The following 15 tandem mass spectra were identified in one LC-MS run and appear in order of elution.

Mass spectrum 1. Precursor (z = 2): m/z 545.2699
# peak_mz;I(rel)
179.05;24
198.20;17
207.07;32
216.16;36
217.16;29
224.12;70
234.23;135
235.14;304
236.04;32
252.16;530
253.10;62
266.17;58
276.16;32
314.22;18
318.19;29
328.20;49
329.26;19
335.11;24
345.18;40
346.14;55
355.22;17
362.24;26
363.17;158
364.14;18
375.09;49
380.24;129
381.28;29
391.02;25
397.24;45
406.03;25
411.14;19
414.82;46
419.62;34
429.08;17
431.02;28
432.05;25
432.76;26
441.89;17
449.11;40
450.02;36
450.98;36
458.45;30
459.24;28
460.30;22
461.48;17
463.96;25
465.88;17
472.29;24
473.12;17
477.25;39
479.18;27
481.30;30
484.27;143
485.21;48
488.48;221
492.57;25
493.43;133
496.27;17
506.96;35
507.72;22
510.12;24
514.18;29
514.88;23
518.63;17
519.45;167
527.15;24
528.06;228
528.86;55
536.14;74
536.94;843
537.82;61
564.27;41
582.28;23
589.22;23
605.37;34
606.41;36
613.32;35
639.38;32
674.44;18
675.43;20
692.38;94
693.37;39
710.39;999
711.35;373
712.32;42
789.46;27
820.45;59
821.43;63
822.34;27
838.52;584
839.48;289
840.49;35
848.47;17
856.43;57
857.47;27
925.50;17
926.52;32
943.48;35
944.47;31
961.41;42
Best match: NHKPESYSK
Confidence: 99%
Mods: none
Elemental formula: C47H72N14O16
Bond coverage: 8 of 8
Fragment annotation:
y2-H2O 216.16
a2 224.12
y2 234.23
b2-NH3 235.14
b2 252.16
b3-H2O 362.24
b3-NH3 363.17
b3-NH3 isotope 364.14
b3 380.24
b3 isotope 381.28
y3 397.24
b4 477.25
y4 484.27
y4 isotope 485.21
y8++ 488.48
b5 606.41
y5 613.32
y6-H2O 692.38
y6 710.39
y6 isotope 711.35
y7-H2O 820.45
y7-NH3 821.43
y7-NH3 isotope 822.34
y7 838.52
y7 isotope 839.48
b7 856.43
b7 isotope 857.47
b8-H2O 925.50
b8-NH3 926.52
b8 943.48

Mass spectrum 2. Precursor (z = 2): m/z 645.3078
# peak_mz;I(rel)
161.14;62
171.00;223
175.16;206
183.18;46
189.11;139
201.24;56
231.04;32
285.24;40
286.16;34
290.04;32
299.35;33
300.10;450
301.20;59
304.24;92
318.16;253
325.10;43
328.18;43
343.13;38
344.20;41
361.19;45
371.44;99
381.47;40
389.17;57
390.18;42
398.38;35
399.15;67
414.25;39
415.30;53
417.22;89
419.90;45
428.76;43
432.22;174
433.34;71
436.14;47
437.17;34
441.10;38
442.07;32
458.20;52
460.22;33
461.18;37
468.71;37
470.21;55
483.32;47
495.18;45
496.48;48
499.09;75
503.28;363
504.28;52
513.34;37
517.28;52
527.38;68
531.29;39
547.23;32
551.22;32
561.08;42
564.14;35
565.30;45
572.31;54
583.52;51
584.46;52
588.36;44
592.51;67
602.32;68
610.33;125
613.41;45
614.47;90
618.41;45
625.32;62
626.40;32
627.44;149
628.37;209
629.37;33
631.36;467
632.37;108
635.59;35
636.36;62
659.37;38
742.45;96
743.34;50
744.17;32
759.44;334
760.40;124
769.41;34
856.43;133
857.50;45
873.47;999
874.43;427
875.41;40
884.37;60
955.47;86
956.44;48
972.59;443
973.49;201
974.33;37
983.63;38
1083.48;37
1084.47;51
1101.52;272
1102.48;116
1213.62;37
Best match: STEVNQQAQER
Confidence: 99%
Mods: none
Elemental formula: C50H84N18O22
Bond coverage: 9 of 10
Fragment annotation:
a2 161.14
b2-H2O 171.00
y1 175.16
b2 189.11
b3-H2O 300.10
y2 304.24
b3 318.16
y6-H2O++ 371.44
a4 389.17
b4-H2O 399.15
y3-H2O 414.25
y3-NH3 415.30
b4 417.22
y3 432.22
y3 isotope 433.34
y4 503.28
y4 isotope 504.28
b5-H2O 513.34
b5 531.29
y5-H2O 613.41
y5 631.36
y5 isotope 632.37
b6 659.37
y6-NH3 742.45
y6-NH3 isotope 743.34
y6 759.44
y6 isotope 760.40
b7-H2O 769.41
y7-NH3 856.43
y7-NH3 isotope 857.50
y7 873.47
y7 isotope 874.43
y8-NH3 955.47
y8-NH3 isotope 956.44
y8 972.59
y8 isotope 973.49
y9-H2O 1083.48
y9 1101.52
y9 isotope 1102.48

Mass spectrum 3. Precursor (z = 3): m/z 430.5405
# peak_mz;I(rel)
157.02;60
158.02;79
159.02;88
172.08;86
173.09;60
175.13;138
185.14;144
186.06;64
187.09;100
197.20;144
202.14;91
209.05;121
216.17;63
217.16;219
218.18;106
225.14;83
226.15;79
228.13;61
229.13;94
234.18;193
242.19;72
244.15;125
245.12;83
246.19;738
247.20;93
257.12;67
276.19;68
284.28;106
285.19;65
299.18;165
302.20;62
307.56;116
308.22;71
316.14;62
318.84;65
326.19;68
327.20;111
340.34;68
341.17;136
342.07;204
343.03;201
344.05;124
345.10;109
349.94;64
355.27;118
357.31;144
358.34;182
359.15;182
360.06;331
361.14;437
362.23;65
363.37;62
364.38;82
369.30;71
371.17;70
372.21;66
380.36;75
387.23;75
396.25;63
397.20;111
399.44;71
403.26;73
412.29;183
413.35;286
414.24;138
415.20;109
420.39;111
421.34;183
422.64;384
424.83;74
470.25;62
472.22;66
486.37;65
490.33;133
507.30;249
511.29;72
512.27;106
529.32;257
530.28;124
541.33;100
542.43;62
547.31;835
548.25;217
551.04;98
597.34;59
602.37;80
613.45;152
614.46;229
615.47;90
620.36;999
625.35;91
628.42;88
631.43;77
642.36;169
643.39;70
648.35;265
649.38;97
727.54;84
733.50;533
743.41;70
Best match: GNDKNLTGEDAR
Confidence: 99%
Mods: none
Elemental formula: C50H84N18O22
Bond coverage: 8 of 11
Fragment annotation:
b2 172.08
y1 175.13
y2-NH3 229.13
y2 246.19
y3 361.14
y3 isotope 362.23
b4-H2O 397.20
y4-H2O 472.22
y4 490.33
b5-H2O 511.29
b5-NH3 512.27
b5 529.32
y5 547.31
y5 isotope 548.25
b6 642.36
b6 isotope 643.39
y6 648.35
y6 isotope 649.38
b7 743.41

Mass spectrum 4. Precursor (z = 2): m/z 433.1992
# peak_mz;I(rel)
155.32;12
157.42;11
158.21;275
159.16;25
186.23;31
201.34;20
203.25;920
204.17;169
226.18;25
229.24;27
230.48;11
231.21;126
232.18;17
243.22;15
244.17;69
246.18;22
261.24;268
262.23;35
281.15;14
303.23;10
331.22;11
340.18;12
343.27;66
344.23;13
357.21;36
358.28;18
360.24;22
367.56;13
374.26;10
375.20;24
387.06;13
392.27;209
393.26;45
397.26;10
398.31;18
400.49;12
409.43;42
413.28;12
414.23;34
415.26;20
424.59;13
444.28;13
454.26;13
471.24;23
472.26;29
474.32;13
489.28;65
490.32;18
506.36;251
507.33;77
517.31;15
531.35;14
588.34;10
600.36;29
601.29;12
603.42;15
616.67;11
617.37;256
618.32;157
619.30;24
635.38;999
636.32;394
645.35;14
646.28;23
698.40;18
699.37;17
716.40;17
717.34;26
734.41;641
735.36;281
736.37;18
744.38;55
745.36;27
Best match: MVENMGGK
Confidence: 99%
Mods: none
Elemental formula: C34H60N10O12S2
Bond coverage: 6 of 7
Fragment annotation:
y2-H2O 186.23
a2 203.25
y2 204.17
b2 231.21
y3-NH3 244.17
y3 261.24
b3 360.24
y4-NH3 375.20
y4 392.27
y4 isotope 393.26
y5-NH3 489.28
y5-NH3 isotope 490.32
y5 506.36
y5 isotope 507.33
y6-H2O 617.37
y6 635.38
y6 isotope 636.32
y7-NH3 717.34
y7 734.41
y7 isotope 735.36

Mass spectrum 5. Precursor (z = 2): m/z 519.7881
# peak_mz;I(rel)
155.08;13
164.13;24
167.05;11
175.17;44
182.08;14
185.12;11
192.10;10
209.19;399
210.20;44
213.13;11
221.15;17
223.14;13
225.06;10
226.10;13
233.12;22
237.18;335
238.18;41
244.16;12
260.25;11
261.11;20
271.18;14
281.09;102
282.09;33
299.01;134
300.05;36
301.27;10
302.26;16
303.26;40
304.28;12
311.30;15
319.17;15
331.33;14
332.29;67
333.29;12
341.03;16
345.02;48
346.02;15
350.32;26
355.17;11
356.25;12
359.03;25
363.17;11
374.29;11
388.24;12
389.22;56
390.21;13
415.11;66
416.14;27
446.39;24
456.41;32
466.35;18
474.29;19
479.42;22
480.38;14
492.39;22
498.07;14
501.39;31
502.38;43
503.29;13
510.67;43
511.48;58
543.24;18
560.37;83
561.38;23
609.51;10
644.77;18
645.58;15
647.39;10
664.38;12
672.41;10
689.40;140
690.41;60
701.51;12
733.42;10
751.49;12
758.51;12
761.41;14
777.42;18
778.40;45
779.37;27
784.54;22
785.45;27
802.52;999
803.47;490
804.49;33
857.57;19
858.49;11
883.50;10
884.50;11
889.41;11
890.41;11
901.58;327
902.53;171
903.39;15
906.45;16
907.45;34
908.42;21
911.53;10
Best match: HVLENGTIR
Confidence: 99%
Mods: none
Elemental formula: C44H75N15O14
Bond coverage: 7 of 8
Fragment annotation:
y1 175.17
a2 209.19
b2 237.18
y5++ 281.09
b3-H2O 332.29
b3 350.32
y3 389.22
y3 isotope 390.21
y4 446.39
b4 479.42
y5 560.37
y5 isotope 561.38
y6 689.40
y6 isotope 690.41
y7-H2O 784.54
y7-NH3 785.45
y7 802.52
y7 isotope 803.47
y8 901.58
y8 isotope 902.53

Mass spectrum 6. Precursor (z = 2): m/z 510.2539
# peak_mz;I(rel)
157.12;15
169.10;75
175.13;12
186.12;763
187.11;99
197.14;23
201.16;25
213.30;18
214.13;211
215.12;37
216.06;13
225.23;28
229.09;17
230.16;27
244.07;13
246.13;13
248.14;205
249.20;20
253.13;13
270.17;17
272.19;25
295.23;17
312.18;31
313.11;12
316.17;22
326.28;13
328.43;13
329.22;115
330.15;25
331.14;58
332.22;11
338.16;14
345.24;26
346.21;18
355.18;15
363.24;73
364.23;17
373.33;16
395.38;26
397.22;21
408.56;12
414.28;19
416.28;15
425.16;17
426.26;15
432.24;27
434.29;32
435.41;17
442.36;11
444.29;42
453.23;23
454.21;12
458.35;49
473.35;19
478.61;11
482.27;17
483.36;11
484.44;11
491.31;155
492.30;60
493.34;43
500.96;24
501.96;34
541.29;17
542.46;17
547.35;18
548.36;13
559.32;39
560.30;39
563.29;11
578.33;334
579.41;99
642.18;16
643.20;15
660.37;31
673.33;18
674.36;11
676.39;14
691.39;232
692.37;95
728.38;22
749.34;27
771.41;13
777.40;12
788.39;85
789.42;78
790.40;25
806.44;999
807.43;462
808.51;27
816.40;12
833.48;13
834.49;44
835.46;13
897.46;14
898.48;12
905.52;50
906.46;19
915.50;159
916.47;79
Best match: NVDLSGADTK
Confidence: 99%
Mods: none
Elemental formula: C41H70N12O18
Bond coverage: 8 of 9
Fragment annotation:
a2 186.12
b2-NH3 197.14
b2 214.13
y2-H2O 230.16
y2 248.14
b3-NH3 312.18
b3 329.22
y3-H2O 345.24
y3 363.24
y3 isotope 364.23
y4 434.29
y9++ 453.23
y5 491.31
y5 isotope 492.30
y6 578.33
y6 isotope 579.41
y7 691.39
y7 isotope 692.37
y8-H2O 788.39
y8 806.44
y8 isotope 807.43
y9 905.52
y9 isotope 906.46

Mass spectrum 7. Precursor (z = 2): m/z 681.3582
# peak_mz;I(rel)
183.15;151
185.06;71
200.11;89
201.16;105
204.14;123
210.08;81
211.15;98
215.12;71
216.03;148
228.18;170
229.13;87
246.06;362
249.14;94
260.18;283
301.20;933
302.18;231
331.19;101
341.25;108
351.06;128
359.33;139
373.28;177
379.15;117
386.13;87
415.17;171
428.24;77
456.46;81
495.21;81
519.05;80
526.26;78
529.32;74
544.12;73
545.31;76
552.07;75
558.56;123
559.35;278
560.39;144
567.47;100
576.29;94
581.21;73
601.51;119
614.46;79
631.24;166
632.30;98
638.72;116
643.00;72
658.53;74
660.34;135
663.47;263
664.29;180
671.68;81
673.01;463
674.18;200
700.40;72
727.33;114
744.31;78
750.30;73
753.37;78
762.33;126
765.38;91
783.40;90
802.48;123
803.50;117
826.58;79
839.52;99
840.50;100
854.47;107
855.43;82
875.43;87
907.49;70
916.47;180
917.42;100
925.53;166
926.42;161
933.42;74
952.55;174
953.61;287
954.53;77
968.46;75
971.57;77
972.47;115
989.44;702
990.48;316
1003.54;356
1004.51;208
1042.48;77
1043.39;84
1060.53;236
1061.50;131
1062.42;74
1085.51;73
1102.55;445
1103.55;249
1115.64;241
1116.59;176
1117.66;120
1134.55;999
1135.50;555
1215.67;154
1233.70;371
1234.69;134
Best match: KVMSNQDADIIK
Confidence: 99%
Mods: none
Elemental formula: C57H100N16O20S
Bond coverage: 9 of 11
Fragment annotation:
a2 200.11
b2-H2O 210.08
b2-NH3 211.15
b2 228.18
y2 260.18
a3 331.19
b3-H2O 341.25
b3 359.33
y3 373.28
b4-H2O 428.24
y5 559.35
y7 802.48
y8 916.47
y8 isotope 917.42
b9-H2O 971.57
b9-NH3 972.47
b9 989.44
b9 isotope 990.48
y9 1003.54
y9 isotope 1004.51
b10-NH3 1085.51
b10 1102.55
b10 isotope 1103.55
y10 1134.55
y10 isotope 1135.50
b11 1215.67
y11 1233.70
y11 isotope 1234.69

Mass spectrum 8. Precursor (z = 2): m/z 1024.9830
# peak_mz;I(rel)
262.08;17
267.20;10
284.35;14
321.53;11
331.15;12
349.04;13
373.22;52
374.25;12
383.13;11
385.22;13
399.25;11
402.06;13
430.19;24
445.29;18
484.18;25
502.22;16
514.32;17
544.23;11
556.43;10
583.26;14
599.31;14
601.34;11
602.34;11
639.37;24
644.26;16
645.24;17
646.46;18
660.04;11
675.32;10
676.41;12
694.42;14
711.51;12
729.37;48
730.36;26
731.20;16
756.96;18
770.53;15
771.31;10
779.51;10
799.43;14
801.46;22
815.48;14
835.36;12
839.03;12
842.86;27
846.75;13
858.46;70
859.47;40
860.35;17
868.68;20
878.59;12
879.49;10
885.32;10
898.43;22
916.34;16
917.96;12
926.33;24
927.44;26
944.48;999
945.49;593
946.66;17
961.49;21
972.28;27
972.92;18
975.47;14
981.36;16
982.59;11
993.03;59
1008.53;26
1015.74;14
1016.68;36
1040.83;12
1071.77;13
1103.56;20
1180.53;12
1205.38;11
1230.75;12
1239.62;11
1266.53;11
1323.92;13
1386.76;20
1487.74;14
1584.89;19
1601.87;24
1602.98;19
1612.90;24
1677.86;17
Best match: NM[Oxidation]SVNTFEEITKHEPEK
Confidence: 90%
Mods: oxidation on M2
Elemental formula: C87H137N23O32S
Bond coverage: 4 of 16
Fragment annotation:
y3 373.22
y3 isotope 374.25
b4-H2O 430.19
y4-H2O 484.18
y5 639.37
y13++ 801.46
y7 868.68
y13 1601.87
y13 isotope 1602.98

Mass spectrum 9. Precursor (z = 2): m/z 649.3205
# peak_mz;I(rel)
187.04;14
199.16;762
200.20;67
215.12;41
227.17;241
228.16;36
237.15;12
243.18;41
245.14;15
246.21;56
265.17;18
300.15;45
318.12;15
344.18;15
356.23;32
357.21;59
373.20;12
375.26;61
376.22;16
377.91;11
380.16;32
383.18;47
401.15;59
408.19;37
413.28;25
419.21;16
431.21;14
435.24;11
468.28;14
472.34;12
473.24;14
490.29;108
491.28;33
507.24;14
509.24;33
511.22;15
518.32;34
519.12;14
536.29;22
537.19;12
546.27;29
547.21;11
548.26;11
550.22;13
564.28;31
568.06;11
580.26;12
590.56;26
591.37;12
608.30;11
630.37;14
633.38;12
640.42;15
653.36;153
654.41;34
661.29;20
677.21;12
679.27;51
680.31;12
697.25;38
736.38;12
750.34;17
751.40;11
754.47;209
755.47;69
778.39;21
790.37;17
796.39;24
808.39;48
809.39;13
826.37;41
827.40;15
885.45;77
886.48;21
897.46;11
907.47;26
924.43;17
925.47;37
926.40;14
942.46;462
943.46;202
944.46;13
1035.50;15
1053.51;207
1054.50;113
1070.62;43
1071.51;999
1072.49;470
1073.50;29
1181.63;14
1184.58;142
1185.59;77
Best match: IIEGMTYDEVK
Confidence: 99%
Mods: none
Elemental formula: C57H92N12O20S
Bond coverage: 9 of 10
Fragment annotation:
a2 199.16
b2 227.17
y2 246.21
b3 356.23
y3-H2O 357.21
y3 375.26
y3 isotope 376.22
b4 413.28
y4 490.29
y4 isotope 491.28
y9++ 536.29
y5 653.36
y5 isotope 654.41
y6 754.47
y6 isotope 755.47
b7 808.39
b7 isotope 809.39
y7 885.45
y7 isotope 886.48
y8-NH3 925.47
y8-NH3 isotope 926.40
y8 942.46
y8 isotope 943.46
y9-H2O 1053.51
y9 1071.51
y9 isotope 1072.49
y10 1184.58
y10 isotope 1185.59

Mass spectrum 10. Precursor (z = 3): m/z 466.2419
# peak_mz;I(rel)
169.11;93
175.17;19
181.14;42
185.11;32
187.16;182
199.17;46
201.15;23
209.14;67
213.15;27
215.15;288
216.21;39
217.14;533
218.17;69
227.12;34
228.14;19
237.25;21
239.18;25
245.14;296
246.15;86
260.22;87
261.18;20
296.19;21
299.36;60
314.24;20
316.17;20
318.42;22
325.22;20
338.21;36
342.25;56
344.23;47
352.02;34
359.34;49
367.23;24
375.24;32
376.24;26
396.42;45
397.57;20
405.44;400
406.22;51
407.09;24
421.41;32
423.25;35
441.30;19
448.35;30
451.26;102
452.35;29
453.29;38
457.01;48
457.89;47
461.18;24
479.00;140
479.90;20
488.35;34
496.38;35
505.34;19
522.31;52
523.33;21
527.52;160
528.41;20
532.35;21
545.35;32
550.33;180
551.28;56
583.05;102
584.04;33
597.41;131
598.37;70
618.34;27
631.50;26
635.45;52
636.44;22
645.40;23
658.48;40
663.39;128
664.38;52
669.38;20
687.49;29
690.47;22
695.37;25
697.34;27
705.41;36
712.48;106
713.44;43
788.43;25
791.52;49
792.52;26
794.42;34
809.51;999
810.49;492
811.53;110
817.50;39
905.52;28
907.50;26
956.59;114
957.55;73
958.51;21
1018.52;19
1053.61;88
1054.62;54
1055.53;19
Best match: VDEPFPDTHVLK
Confidence: 99%
Mods: none
Elemental formula: C64H97N15O20
Bond coverage: 9 of 11
Fragment annotation:
a2 187.16
b2 215.15
y2 260.22
a3 316.17
b3 344.23
y3 359.34
y7++ 405.44
b4-H2O 423.25
b4 441.30
b8++ 451.26
y8++ 479.00
y4 496.38
y9++ 527.52
y10-H2O++ 583.05
y5 597.41
y6 712.48
y6 isotope 713.44
y7 809.51
y7 isotope 810.49
y8 956.59
y8 isotope 957.55
y9 1053.61
y9 isotope 1054.62

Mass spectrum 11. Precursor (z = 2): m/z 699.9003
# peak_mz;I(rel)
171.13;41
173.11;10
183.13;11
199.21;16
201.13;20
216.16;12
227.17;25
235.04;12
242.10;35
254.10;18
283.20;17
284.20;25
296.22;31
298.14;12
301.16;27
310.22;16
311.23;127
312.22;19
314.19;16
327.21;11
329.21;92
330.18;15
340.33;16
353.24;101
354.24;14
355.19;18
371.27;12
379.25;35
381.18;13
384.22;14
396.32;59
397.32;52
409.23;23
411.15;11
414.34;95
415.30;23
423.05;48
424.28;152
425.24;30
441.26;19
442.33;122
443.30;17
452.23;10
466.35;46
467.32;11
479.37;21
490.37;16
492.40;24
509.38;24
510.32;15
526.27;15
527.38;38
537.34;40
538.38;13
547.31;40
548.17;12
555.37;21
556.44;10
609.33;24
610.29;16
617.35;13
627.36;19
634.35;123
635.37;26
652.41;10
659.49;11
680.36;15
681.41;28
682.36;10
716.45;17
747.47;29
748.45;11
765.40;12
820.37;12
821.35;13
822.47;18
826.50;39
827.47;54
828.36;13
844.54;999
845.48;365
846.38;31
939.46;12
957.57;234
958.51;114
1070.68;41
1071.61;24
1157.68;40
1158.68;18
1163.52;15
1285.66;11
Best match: LGASIIPISGGNTAK
Confidence: 99%
Mods: none
Elemental formula: C61H107N17O20
Bond coverage: 7 of 14
Fragment annotation:
b2 171.13
y2-NH3 201.13
b3 242.10
b4-H2O 311.23
b4 329.21
a5 414.34
b5-H2O 424.28
b5 442.33
b5 isotope 443.30
y10++ 479.37
a6 527.38
b6-H2O 537.34
b6-H2O isotope 538.38
y6 547.31
y6 isotope 548.17
b6 555.37
b6 isotope 556.44
y7 634.35
y7 isotope 635.37
y9-H2O 826.50
y9-NH3 827.47
y9-NH3 isotope 828.36
y9 844.54
y9 isotope 845.48
y10 957.57
y10 isotope 958.51
y11 1070.68
y11 isotope 1071.61
y12 1157.68
y12 isotope 1158.68

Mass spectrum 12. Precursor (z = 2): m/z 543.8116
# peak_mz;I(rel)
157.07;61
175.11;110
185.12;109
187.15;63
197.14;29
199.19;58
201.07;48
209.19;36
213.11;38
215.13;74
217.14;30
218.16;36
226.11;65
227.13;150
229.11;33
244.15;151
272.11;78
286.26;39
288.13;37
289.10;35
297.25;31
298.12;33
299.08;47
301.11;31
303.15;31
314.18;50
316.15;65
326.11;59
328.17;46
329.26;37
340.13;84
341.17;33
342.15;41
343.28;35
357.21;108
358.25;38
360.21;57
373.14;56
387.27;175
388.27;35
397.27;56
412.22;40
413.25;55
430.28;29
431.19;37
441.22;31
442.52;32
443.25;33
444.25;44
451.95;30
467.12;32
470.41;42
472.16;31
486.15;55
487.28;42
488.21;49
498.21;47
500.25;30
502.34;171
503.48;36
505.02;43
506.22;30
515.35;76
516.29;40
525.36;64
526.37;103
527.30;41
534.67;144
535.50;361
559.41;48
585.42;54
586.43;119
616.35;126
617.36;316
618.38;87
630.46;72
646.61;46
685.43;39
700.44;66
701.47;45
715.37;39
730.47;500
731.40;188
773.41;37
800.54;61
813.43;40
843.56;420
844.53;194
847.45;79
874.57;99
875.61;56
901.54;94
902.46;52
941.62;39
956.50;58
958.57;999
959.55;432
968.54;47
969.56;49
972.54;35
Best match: KDILDDLVR
Confidence: 99%
Mods: none
Elemental formula: C47H83N13O16
Bond coverage: 8 of 8
Fragment annotation:
y1 175.11
b2-H2O 226.11
b2-NH3 227.13
b2 244.15
b3-NH3 340.13
b3 357.21
b3 isotope 358.25
y3 387.27
y3 isotope 388.27
b4 470.41
y4 502.34
y4 isotope 503.48
precursor-H2O++ 534.67
b5 585.42
y5 617.36
y5 isotope 618.38
b6 700.44
y6 730.47
y6 isotope 731.40
b7 813.43
y7 843.56
y7 isotope 844.53
y8 958.57
y8 isotope 959.55

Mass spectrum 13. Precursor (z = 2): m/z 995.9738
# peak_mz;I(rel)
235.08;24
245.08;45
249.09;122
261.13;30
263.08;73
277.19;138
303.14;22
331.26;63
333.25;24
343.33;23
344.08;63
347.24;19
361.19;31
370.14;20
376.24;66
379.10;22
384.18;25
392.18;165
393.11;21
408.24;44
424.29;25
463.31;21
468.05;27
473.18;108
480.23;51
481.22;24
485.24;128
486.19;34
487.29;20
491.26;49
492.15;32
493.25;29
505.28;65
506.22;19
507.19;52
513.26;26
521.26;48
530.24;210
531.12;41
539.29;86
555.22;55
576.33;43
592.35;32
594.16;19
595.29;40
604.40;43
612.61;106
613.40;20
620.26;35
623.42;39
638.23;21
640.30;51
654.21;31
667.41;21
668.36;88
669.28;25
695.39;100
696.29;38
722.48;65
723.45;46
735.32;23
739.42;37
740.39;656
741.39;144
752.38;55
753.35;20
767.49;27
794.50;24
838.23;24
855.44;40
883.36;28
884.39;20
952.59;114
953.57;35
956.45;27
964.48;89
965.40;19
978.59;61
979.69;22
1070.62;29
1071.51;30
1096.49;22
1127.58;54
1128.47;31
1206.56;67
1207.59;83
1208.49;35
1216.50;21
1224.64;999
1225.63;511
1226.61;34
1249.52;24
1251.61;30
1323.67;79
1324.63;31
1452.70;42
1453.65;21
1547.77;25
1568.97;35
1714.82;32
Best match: YLFDEVPGNTDPLGPDNK
Confidence: 99%
Mods: none
Elemental formula: C89H131N21O31
Bond coverage: 14 of 17
Fragment annotation:
a2 249.09
y2 261.13
b2 277.19
y3 376.24
b3 424.29
y4 473.18
y5-NH3 513.26
b4-H2O 521.26
y5 530.24
y5 isotope 531.12
b4 539.29
y12++ 612.61
a5 640.30
b5 668.36
b5 isotope 669.28
y7-H2O 722.48
a6 739.42
y7 740.39
y7 isotope 741.39
b6 767.49
y8 855.44
y9 956.45
y10 1070.62
y11 1127.58
y11 isotope 1128.47
y12-H2O 1206.56
y12-NH3 1207.59
y12-NH3 isotope 1208.49
y12 1224.64
y12 isotope 1225.63
b11 1251.61
y13 1323.67
y13 isotope 1324.63
y14 1452.70
y14 isotope 1453.65
y16 1714.82

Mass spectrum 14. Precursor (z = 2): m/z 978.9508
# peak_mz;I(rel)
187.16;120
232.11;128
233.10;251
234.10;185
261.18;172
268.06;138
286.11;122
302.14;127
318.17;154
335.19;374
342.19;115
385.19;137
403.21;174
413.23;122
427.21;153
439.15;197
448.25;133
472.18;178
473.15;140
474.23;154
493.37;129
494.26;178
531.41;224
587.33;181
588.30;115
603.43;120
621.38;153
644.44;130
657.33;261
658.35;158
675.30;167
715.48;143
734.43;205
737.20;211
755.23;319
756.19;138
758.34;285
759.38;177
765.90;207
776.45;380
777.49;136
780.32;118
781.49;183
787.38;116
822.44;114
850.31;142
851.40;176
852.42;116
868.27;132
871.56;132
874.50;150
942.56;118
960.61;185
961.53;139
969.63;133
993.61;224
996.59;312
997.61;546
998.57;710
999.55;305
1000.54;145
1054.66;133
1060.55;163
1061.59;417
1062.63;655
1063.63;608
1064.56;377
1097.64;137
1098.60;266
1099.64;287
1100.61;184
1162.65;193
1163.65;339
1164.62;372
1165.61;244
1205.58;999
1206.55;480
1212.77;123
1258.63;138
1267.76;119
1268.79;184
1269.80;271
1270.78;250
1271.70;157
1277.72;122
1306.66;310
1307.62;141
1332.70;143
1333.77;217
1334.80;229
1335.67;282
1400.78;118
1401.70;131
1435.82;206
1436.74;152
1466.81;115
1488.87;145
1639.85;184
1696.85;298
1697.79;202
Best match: M[Oxidation]IGGFETPDSGDILFEGR
Confidence: 90%
Mods: oxidation on M1
Elemental formula: C85H129N21O30S
Bond coverage: 8 of 17
Fragment annotation:
y2 232.11
a2 233.10
b2 261.18
b3 318.17
a5 494.26
y11++ or y5-H2O 603.43
y5 621.38
y6 or b7-H2O 734.43
y9 993.61
y11 1205.58
y11 isotope 1206.55
y12 1306.66
y12 isotope 1307.62
y13 1435.82
y13 isotope 1436.74
y15 1639.85
y16 1696.85
y16 isotope 1697.79

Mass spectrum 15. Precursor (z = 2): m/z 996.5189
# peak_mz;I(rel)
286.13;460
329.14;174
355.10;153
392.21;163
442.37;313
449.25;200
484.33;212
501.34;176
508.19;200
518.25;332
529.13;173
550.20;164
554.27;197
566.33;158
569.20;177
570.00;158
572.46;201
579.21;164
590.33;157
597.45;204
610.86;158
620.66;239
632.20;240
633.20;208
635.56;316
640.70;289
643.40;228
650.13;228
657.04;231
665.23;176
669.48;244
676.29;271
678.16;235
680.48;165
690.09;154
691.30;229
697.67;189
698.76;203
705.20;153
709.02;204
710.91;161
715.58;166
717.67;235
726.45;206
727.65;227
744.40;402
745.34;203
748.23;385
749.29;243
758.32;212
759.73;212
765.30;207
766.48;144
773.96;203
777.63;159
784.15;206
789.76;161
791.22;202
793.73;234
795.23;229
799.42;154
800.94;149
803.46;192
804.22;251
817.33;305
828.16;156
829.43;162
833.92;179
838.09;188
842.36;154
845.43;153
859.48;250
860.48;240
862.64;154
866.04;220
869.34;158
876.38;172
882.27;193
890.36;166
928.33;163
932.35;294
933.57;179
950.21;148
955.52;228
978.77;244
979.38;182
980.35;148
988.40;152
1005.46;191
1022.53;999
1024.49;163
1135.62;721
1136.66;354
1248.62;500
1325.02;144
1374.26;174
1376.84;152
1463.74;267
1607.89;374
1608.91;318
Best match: GLDVGSSQIIYDLLNEQK
Confidence: 99%
Mods: none
Elemental formula: C87H142N22O31
Bond coverage: 9 of 17
Fragment annotation:
b3 286.13
b5 442.37
a6 or y4-NH3 501.34
y4 518.25
b6 529.13
y6-H2O or b8-H2O 726.45
y6 or b8 744.40
y7 859.48
y8-NH3 1005.46
y8 1022.53
y9 1135.62
y9 isotope 1136.66
y10 or b12 1248.62
y11 1376.84
y12 1463.74
y14 1607.89
y14 isotope 1608.91

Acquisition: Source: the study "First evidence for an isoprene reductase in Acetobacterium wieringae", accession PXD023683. Experimental condition: organism: enrichment culture (Acetobacterium wieringae and Comamonas sp.); material: cells; medium: H2/bicarbonate minimal medium; treatment: no isoprene; time: 10 days. The digest was prepared with trypsin. Instrument: Orbitrap Fusion Lumos, HCD. The fragment scans are low resolution (about ±0.5 m/z).